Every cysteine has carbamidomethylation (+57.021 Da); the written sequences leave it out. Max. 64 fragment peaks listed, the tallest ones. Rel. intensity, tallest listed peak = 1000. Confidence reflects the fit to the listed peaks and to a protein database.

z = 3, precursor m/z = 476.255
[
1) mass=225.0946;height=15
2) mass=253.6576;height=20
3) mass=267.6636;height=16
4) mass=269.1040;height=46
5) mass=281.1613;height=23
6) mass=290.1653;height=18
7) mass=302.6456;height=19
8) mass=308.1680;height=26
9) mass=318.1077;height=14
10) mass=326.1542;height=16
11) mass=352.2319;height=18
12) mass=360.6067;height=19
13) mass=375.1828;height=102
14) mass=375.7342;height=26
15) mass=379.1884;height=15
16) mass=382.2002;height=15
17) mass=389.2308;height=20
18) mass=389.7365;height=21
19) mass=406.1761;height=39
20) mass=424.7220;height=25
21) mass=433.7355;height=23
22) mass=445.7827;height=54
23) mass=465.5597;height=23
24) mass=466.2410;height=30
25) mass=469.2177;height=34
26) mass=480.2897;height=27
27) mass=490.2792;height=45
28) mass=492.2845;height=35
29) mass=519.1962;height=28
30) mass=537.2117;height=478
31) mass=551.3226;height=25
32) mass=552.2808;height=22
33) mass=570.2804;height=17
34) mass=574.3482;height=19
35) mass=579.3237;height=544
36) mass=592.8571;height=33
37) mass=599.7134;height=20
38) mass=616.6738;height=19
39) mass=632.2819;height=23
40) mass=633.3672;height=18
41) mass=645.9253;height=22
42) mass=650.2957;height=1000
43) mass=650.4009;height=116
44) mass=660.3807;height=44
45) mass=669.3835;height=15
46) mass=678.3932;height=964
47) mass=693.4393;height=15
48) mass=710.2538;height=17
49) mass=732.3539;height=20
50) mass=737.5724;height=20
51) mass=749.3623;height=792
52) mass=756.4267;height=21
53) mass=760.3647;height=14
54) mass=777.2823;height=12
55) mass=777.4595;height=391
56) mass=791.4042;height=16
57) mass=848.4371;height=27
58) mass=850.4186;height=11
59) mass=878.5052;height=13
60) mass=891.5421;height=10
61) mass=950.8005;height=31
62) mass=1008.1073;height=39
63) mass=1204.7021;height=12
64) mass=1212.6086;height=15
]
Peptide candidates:
  GIHSLAVVLMHSY - confident, 99%
Chemical formula: C65H103N17O17S | Monoisotopic mass: 1425.7439 Da | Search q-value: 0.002 | Organism: Mus musculus | Neutral mass: 1425.743 Da | Cleavage: one end was not made by the enzyme
Labelled peaks: 650.2957 = y5 | 678.3932 = b7 | 749.3623 = y6 | 579.3237 = b6 | 537.2117 = y4 | 777.4595 = b8 | 650.4009 = a7 | 375.1828 = y6 2+ | 445.7827 = b9 2+ | 269.1040 = MH internal | 490.2792 = b5-H2O | 660.3807 = b7-H2O | 406.1761 = y3 | 519.1962 = y4-H2O | 848.4371 = y7 | 308.1680 = b3 | 424.7220 = y7 2+ | 281.1613 = b6-H2O 2+ | 632.2819 = y5-H2O | 389.2308 = b8 2+ | 290.1653 = b6 2+

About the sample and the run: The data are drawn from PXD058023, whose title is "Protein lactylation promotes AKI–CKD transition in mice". Organism: Mus musculus. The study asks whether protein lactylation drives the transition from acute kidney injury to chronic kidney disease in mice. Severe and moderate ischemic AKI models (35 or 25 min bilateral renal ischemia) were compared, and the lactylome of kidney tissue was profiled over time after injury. Sample conditions: material: kidney. Enzyme used for proteolysis: trypsin. Instrument of acquisition: timsTOF Pro. Where isotope peaks gave a fragment's charge, it was converted to its singly charged m/z.